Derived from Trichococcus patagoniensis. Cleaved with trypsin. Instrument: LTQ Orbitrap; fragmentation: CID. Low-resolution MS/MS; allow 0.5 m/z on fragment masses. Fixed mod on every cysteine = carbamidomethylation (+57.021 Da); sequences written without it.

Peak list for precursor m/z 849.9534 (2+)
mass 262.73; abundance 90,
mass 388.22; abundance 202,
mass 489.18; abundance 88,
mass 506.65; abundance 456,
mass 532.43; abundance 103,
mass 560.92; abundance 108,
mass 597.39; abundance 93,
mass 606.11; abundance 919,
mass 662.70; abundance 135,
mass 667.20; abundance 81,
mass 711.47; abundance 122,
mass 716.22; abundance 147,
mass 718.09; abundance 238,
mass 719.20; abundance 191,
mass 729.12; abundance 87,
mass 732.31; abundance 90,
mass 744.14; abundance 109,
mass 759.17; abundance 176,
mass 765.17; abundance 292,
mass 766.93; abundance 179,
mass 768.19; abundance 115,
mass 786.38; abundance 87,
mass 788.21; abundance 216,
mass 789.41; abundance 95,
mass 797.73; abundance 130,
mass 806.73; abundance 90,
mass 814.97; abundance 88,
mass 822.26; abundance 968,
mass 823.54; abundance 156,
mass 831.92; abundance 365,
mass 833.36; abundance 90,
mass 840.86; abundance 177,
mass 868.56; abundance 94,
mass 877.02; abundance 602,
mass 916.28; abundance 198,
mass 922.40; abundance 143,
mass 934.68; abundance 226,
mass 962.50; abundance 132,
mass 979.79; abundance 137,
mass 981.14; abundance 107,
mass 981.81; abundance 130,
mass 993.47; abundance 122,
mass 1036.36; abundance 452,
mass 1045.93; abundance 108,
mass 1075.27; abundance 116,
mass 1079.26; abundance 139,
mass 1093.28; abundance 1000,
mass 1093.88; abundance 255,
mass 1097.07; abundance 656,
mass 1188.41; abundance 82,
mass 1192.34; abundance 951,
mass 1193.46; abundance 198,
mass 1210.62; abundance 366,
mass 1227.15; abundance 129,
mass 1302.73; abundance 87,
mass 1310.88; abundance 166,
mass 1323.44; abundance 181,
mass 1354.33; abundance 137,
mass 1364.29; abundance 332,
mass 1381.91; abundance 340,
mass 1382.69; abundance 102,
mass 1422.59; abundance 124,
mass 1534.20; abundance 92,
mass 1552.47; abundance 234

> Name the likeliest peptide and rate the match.
1) DFLMVGDVGYLTAGIK: 0.99

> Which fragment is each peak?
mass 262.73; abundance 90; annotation b2,
mass 388.22; abundance 202; annotation y4,
mass 489.18; abundance 88; annotation y5,
mass 506.65; abundance 456; annotation unassigned,
mass 532.43; abundance 103; annotation unassigned,
mass 560.92; abundance 108; annotation unassigned,
mass 597.39; abundance 93; annotation unassigned,
mass 606.11; abundance 919; annotation b5,
mass 662.70; abundance 135; annotation unassigned,
mass 667.20; abundance 81; annotation unassigned,
mass 711.47; abundance 122; annotation unassigned,
mass 716.22; abundance 147; annotation unassigned,
mass 718.09; abundance 238; annotation unassigned,
mass 719.20; abundance 191; annotation unassigned,
mass 729.12; abundance 87; annotation unassigned,
mass 732.31; abundance 90; annotation unassigned,
mass 744.14; abundance 109; annotation unassigned,
mass 759.17; abundance 176; annotation unassigned,
mass 765.17; abundance 292; annotation y7,
mass 766.93; abundance 179; annotation unassigned,
mass 768.19; abundance 115; annotation unassigned,
mass 786.38; abundance 87; annotation unassigned,
mass 788.21; abundance 216; annotation unassigned,
mass 789.41; abundance 95; annotation unassigned,
mass 797.73; abundance 130; annotation unassigned,
mass 806.73; abundance 90; annotation unassigned,
mass 814.97; abundance 88; annotation unassigned,
mass 822.26; abundance 968; annotation y8,
mass 823.54; abundance 156; annotation unassigned,
mass 831.92; abundance 365; annotation unassigned,
mass 833.36; abundance 90; annotation unassigned,
mass 840.86; abundance 177; annotation parent-H2O++,
mass 868.56; abundance 94; annotation unassigned,
mass 877.02; abundance 602; annotation b8,
mass 916.28; abundance 198; annotation b9-H2O,
mass 922.40; abundance 143; annotation unassigned,
mass 934.68; abundance 226; annotation unassigned,
mass 962.50; abundance 132; annotation unassigned,
mass 979.79; abundance 137; annotation unassigned,
mass 981.14; abundance 107; annotation unassigned,
mass 981.81; abundance 130; annotation unassigned,
mass 993.47; abundance 122; annotation unassigned,
mass 1036.36; abundance 452; annotation y10,
mass 1045.93; abundance 108; annotation unassigned,
mass 1075.27; abundance 116; annotation y11-H2O,
mass 1079.26; abundance 139; annotation b10-H2O,
mass 1093.28; abundance 1000; annotation y11,
mass 1093.88; abundance 255; annotation unassigned,
mass 1097.07; abundance 656; annotation b10,
mass 1188.41; abundance 82; annotation unassigned,
mass 1192.34; abundance 951; annotation y12,
mass 1193.46; abundance 198; annotation y12 iso1,
mass 1210.62; abundance 366; annotation b11,
mass 1227.15; abundance 129; annotation unassigned,
mass 1302.73; abundance 87; annotation unassigned,
mass 1310.88; abundance 166; annotation unassigned,
mass 1323.44; abundance 181; annotation y13,
mass 1354.33; abundance 137; annotation unassigned,
mass 1364.29; abundance 332; annotation b13-H2O,
mass 1381.91; abundance 340; annotation unassigned,
mass 1382.69; abundance 102; annotation unassigned,
mass 1422.59; abundance 124; annotation unassigned,
mass 1534.20; abundance 92; annotation unassigned,
mass 1552.47; abundance 234; annotation b15

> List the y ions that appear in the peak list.
y4, y5, y7, y8, y10, y11, y12 and y13.

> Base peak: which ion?
The peak at m/z 1093.28 comes from y11, that is, the last 11 residues (GDVGYLTAGIK), charge 1+.

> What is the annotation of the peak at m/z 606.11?
It is b5 at m/z 606.11: the first 5 residues (DFLMV), charge 1+.

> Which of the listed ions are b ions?
b2, b5, b8, b10, b11 and b15.